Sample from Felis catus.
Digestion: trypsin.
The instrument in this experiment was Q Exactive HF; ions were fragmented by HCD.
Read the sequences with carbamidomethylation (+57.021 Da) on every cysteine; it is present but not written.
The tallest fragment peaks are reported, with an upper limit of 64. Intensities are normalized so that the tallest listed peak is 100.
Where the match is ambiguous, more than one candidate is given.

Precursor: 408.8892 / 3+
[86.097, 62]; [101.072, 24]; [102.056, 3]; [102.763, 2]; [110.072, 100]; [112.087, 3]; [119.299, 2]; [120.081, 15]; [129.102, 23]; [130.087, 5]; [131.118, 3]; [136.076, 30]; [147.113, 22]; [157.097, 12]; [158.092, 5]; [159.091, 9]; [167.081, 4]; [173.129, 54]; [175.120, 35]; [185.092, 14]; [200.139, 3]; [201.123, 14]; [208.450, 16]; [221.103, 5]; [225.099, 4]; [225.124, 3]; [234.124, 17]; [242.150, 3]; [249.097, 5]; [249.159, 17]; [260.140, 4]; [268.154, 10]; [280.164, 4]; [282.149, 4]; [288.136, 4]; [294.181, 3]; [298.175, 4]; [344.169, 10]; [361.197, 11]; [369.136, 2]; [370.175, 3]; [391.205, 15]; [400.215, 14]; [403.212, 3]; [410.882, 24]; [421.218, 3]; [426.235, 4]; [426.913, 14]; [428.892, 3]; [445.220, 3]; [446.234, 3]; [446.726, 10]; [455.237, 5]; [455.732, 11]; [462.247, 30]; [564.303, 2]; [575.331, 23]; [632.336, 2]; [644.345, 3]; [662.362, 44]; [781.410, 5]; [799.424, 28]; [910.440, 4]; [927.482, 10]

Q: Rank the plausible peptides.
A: PSLQHSITWR
Posterior probability: 99%

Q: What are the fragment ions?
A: Imm-L/I 86.097; Imm-Q 101.072; Imm-H 110.072; Imm-R-NH3 112.087; a2 157.097; y1-NH3 158.092; Imm-W 159.091; b2-H2O 167.081; internal SL-CO 173.129; y1 175.120; b2 185.092; internal SL 201.123; internal HS 225.099; internal LQ 242.150; internal TW-CO 260.140; b3-H2O 280.164; b5(2+) 282.149; internal TW 288.136; b3 298.175; y2-NH3 344.169; y2 361.197; y6-H2O(2+) 391.205; y6(2+) 400.215; p-NH3(3+) 403.212; b4 426.235; y3-NH3 445.220; y7-H2O(2+) 455.237; y7-NH3(2+) 455.732; y3 462.247; y9(2+) 564.303; y4 575.331; y5-H2O 644.345; y5 662.362; y6-H2O 781.410; y6 799.424; y7 927.482